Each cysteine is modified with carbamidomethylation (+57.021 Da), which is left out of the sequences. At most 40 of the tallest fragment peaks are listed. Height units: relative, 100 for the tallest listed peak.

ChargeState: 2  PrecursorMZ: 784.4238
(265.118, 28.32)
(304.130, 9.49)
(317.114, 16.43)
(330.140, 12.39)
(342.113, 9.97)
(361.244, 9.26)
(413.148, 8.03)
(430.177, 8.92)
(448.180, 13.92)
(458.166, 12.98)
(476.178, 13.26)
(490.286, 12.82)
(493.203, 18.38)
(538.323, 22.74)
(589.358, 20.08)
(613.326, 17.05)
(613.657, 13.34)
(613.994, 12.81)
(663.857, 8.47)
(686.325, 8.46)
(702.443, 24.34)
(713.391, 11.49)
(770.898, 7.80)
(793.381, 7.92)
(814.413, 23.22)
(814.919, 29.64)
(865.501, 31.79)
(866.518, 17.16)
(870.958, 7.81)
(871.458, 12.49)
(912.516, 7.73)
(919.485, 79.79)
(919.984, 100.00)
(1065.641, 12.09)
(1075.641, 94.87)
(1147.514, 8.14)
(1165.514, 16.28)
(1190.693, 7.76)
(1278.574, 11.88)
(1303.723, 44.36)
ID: YTGGNPLYIVETLK (prob. 0.99)
Calculated monoisotopic mass: 1566.8294 Da
Precursor mass error: +2.4 ppm
Share of listed intensity explained: 41%
Cleavages seen: 7 of 13
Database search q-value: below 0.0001
Taxon: Myxococcus xanthus
Observed mass: 1566.833 Da
Peak identities:
361.24	y3
490.29	y4
589.36	y5
702.44	y6
865.50	y7
1075.64	y9
538.32	y9(2+)
1303.72	y12
265.12	b2
493.20	b5
304.13	b3-H2O
476.18	b5-NH3
330.14	int. TGGN

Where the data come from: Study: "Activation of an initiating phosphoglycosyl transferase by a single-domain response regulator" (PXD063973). The sample originates from Myxococcus xanthus DK 1622. Sample details: strain: DK1622 background; material: cells. Enzymatic digestion was performed using trypsin. Instrument and fragmentation method: Orbitrap Exploris 480, HCD.